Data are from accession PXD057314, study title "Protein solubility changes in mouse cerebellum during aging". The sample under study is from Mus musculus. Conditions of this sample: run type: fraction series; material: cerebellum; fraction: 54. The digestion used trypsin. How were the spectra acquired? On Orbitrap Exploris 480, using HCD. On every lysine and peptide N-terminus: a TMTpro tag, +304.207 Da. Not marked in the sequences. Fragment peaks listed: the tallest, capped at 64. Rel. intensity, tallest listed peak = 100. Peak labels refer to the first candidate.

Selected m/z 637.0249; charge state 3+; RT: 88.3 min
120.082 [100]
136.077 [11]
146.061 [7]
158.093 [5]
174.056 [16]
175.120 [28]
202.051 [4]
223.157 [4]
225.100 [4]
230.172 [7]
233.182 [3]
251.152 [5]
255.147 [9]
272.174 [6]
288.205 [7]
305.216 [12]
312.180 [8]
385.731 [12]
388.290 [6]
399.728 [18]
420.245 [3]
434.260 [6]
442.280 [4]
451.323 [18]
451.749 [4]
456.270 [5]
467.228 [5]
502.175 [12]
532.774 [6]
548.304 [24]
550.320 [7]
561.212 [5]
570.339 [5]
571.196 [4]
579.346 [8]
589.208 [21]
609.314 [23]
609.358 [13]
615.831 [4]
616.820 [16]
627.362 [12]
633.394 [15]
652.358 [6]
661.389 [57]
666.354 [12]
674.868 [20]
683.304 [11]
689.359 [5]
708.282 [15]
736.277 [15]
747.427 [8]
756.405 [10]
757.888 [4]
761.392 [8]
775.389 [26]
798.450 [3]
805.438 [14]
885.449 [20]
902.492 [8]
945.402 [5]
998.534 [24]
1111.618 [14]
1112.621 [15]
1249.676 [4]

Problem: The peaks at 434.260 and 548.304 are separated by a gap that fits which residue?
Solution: With a residue mass of 114.043, asparagine (N) matches the gap of 114.044.

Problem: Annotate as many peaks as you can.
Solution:
| m/z | ion |
|---|---|
| 175.120 | y1 |
| 272.174 | y2 |
| 442.280 | y4 |
| 570.339 | y5 |
| 627.362 | y6 |
| 756.405 | y7 |
| 885.449 | y8 |
| 998.534 | y9 |
| 1111.618 | y10 |
| 434.260 | b1 |
| 548.304 | b2 |
| 661.389 | b3 |
| 798.450 | b4 |
| 399.728 | b4(2+) |
| 456.270 | b5(2+) |
| 158.093 | y1-NH3 |
| 255.147 | y2-NH3 |
| 633.394 | a3 |
| 305.216 | intact tag |
| 1112.621 | y10 iso1 |

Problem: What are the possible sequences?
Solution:
1. ENLHLLEEGQGLPR, probability 99%

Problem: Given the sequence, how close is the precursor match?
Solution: Error +7.3 ppm vs. calculated m/z 637.0203.

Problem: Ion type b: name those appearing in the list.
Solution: b1, b2, b3, b4 and b5.

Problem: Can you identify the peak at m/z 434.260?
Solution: The ion at m/z 434.260 is b1, corresponding to the first residue (E), charge 1+.